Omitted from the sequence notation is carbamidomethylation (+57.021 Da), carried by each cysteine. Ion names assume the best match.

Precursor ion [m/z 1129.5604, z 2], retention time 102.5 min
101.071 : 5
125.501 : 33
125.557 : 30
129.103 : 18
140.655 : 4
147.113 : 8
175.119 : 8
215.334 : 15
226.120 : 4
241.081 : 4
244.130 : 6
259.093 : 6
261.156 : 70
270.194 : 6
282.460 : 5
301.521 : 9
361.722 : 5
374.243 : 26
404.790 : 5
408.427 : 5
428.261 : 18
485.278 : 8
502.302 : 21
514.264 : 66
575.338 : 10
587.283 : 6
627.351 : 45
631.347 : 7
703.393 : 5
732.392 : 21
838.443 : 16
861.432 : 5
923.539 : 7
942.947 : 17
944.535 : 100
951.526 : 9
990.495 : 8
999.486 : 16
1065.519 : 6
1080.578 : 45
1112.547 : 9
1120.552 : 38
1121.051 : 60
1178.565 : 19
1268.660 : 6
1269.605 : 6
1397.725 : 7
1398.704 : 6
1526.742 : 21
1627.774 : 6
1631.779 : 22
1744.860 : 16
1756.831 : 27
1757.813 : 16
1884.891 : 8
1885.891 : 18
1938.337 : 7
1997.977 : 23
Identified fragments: 147.11: y1+, 261.16: y2+, 374.24: y3+, 502.30: y4+, 631.35: y5+, 732.39: y6+, 861.43: y7+, 1178.57: y10+, 1631.78: y14+, 1744.86: y15+, 270.19: b2+, 514.26: b4+, 627.35: b5+, 838.44: b7+, 951.53: b8+, 1080.58: b9+, 1268.66: b11+, 1526.74: b13+, 1627.77: b14+, 1756.83: b15+, 1884.89: b16+, 942.95: b16++, 1997.98: b17+, 999.49: b17++, 129.10: y1-H2O+, 244.13: y2-NH3+, 485.28: y4-NH3+, 990.50: b17-H2O++, 923.54: a8+, 1120.55: prec-H2O++, 1121.05: prec-NH3++, 241.08: internal EE-H2O, 259.09: internal EE, 101.07: imm Q
Suggested sequence: IREDLPNLESTEETEQINK, probability 99%
Modifications: none
Mass error: -0.5 ppm
Intensity explained: 67%
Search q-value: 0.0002
Observed mass: 2257.106 Da
Residues whose order the peaks leave open: I1-R2, E3-D4, P6-N7, S10-T11

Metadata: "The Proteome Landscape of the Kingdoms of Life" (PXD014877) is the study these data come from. Experimental condition: organism: Gallus gallus; fraction: high-pH fraction 7. Protease: trypsin. How were the spectra acquired? On Q Exactive, using HCD.